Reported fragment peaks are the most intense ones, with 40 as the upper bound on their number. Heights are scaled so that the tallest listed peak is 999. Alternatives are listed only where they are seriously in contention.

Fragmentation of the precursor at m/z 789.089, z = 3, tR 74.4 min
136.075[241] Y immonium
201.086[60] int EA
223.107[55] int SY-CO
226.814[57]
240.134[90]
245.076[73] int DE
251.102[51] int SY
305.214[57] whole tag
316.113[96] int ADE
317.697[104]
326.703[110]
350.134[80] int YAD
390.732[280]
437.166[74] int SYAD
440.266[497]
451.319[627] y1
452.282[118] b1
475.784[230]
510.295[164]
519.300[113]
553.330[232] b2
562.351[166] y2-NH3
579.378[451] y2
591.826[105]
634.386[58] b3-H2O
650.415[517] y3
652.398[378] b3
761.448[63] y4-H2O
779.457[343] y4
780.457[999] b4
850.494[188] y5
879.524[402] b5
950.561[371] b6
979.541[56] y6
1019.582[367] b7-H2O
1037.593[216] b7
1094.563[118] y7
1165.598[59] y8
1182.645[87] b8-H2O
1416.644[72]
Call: [TMTpro]-FTVQVASYADEAEAQK[TMTpro] (prob. 0.99)
Mods: a TMTpro tag on the N-terminus and a TMTpro tag on K16 | Formula: C93[13C]14H167N21[15N]4O34 | Share of listed intensity explained: 78% | Bonds covered: 15 of 15 | Source protein: A rare lipoprotein A (rlpA, Q6MI39) | Protein positions: 198-213 | Organism: Bdellovibrio bacteriovorus

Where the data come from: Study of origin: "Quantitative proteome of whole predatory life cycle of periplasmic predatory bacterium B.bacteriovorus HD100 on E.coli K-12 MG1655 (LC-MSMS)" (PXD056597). Sample source (organism): Bdellovibrio bacteriovorus HD100. Sample details: strain: HD100 and K-12 MG1655; material: cell pellet; genotype: wild type; medium: Ca/HEPES buffer. Cleaved with trypsin. The mass spectrometer used for acquisition was Orbitrap Fusion Lumos.